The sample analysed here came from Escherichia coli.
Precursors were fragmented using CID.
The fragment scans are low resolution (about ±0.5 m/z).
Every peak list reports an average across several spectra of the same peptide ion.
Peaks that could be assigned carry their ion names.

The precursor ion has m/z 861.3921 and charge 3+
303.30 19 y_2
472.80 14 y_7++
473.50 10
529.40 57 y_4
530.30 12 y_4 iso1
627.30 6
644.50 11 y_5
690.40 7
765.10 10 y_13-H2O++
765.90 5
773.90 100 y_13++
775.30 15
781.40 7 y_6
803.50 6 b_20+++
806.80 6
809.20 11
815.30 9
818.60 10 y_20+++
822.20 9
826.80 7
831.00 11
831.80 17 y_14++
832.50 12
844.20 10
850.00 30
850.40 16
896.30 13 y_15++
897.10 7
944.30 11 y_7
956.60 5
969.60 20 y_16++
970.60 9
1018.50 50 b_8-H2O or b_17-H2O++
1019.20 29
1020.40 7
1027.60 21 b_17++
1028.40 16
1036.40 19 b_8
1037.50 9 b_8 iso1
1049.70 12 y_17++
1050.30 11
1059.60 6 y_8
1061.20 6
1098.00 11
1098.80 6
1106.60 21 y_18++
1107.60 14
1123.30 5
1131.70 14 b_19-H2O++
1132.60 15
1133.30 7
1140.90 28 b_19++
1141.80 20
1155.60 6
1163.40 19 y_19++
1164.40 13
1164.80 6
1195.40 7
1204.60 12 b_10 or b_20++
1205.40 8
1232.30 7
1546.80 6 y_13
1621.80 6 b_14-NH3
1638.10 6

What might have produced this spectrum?
EKINC[Carbamidomethyl]FEDPAFTADYHDPEKR, 0.99

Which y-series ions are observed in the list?
y2, y4, y5, y6, y7, y8, y13, y14, y15, y16, y17, y18, y19 and y20.